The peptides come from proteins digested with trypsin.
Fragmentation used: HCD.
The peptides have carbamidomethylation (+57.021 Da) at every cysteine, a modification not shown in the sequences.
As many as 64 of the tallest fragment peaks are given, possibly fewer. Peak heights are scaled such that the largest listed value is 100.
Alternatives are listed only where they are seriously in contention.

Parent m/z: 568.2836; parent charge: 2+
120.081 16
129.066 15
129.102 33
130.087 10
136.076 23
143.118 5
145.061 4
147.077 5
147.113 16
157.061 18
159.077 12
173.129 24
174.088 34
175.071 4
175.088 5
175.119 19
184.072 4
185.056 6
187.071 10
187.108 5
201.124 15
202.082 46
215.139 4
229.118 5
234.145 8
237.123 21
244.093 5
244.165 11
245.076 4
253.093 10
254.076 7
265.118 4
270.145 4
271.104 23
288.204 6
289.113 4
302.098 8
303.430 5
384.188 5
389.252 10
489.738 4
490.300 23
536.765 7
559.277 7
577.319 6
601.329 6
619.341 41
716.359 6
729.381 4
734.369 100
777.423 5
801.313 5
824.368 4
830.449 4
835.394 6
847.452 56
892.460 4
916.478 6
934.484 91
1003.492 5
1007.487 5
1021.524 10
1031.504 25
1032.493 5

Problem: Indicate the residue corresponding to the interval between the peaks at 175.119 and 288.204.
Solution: They sit 113.085 apart, and that matches leucine or isoleucine (L/I) (residue mass 113.084).

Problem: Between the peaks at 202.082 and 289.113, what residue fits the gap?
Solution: Delta = 87.031; match: serine (S) (residue mass 87.032).

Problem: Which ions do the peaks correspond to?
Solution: 175.119 [y1 +R]; 288.204 [y2 +I]; 389.252 [y3 +T]; 490.300 [y4 +T]; 619.341 [y5 +E]; 734.369 [y6 +D]; 847.452 [y7 +L]; 934.484 [y8 +S]; 1021.524 [y9 +S]; 202.082 [b2 +NS]; 289.113 [b3 +S]; 601.329 [y5-H2O]; 716.359 [y6-H2O]; 916.478 [y8-H2O]; 184.072 [b2-H2O]; 185.056 [b2-NH3]; 271.104 [b3-H2O]; 384.188 [b4-H2O]; 174.088 [a2]; 559.277 [precursor-H2O++]; 147.077 [internal-SS-CO]; 157.061 [internal-SS-H2O]; 173.129 [internal-SL-CO]; 175.071 [internal-SS]; 201.124 [internal-SL]; 215.139 [internal-TI]; 229.118 [internal-LD]; 245.076 [internal-DE]

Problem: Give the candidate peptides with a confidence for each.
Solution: NSSLDETTIR (99%)

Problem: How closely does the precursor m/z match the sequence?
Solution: Calculated m/z: 568.2831; error: +0.9 ppm.

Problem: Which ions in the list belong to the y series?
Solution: y1, y2, y3, y4, y5, y6, y7, y8 and y9.

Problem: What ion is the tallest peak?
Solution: The ion y6 accounts for m/z 734.369: the last 6 residues (DETTIR), charge 1+.